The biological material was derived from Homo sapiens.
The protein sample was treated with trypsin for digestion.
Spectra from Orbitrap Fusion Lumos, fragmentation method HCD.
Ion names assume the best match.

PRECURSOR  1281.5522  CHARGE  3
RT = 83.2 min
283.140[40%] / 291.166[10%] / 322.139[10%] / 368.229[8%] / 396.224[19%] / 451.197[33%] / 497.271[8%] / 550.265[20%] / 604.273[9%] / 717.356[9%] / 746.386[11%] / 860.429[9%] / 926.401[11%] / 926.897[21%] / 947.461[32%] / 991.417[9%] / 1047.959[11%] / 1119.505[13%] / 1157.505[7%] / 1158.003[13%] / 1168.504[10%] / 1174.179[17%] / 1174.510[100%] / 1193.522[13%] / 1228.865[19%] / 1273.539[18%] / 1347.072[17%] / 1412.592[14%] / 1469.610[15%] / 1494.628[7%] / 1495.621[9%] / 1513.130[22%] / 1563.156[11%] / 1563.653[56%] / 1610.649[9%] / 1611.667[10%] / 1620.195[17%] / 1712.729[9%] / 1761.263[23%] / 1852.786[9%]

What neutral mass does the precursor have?
That works out to 3841.635 Da: (m/z − 1.00728) × 3.

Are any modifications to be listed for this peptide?
Yes; carbamidomethylation on C13, carbamidomethylation on C24, deamidation on Q25 and carbamidomethylation on C34.

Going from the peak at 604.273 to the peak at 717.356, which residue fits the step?
Subtraction gives 113.083, which matches the residue mass of leucine or isoleucine (L/I) (113.084).

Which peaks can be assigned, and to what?
b22 2+	1174.510
y30 2+	1563.653
int. PGQ	283.140
y4	451.197
y10	947.461
y34 2+	1761.263
y29 2+	1513.130
y19 2+	926.897
y5	550.265
y35 3+	1228.865
int. PGQI	396.224
y25 2+	1273.539
y26 2+	1347.072
y31 2+	1620.195
y28 2+	1469.610
y27 2+	1412.592
y23 2+	1158.003
y12	1119.505
y24 2+	1193.522
y21 2+	1047.959
y7	746.386
b3	322.139
y31-NH3 2+	1611.667
y3	291.166
y15	1495.621
b6	604.273
y19	1852.786
b7	717.356
y33 2+	1712.729
y9	860.429
y20 2+	991.417
y16	1610.649
int. PGQIT	497.271

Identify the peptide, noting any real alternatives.
1. SAYPGQITSNMFC(cam)AGYLEGGKDSC(cam)Q(deam)GDSGGPVVC(cam)SGK | 0.95